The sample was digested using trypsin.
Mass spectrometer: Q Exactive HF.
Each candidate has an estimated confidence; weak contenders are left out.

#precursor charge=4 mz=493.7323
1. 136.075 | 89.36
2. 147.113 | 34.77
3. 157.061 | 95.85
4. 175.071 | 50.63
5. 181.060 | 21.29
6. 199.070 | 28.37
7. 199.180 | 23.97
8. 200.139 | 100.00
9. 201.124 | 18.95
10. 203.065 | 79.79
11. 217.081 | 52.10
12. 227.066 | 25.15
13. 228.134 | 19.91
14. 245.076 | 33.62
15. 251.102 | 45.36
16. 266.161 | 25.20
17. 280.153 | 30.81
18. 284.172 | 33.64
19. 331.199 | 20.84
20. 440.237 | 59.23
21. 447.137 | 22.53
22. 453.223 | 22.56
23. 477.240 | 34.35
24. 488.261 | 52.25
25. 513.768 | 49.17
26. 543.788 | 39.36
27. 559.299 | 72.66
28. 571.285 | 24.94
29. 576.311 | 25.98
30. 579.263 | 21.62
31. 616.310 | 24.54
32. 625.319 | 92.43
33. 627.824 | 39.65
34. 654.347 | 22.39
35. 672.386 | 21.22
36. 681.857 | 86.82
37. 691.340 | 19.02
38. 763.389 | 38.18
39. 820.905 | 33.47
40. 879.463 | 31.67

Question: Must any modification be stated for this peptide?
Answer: No, nothing to report.

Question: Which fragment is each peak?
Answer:
  136.075 imm Y
  147.113 y1
  175.071 a2
  203.065 b2
  217.081 int. DE-CO
  227.066 int. DE-H2O
  245.076 int. DE
  266.161 y2-H2O
  280.153 y5 2+
  284.172 y2
  447.137 b4
  488.261 y4
  543.788 y9 2+
  559.299 y5
  616.310 y10-H2O 2+
  625.319 y10 2+
  672.386 y6
  681.857 y11 2+
  763.389 y12 2+
  820.905 y13 2+

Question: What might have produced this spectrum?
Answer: SDEDYLYREELAGFHK
Assignment confidence: 99%
Also possible: none

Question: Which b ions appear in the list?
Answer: b2 and b4.

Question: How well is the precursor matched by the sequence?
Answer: Calc. m/z 493.7325, error -0.5 ppm.

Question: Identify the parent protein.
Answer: NADPH--cytochrome P450 reductase (POR, Q3SYT8), residues 569 to 584.

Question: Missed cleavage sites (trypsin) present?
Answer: Count: 1. Location: after R8.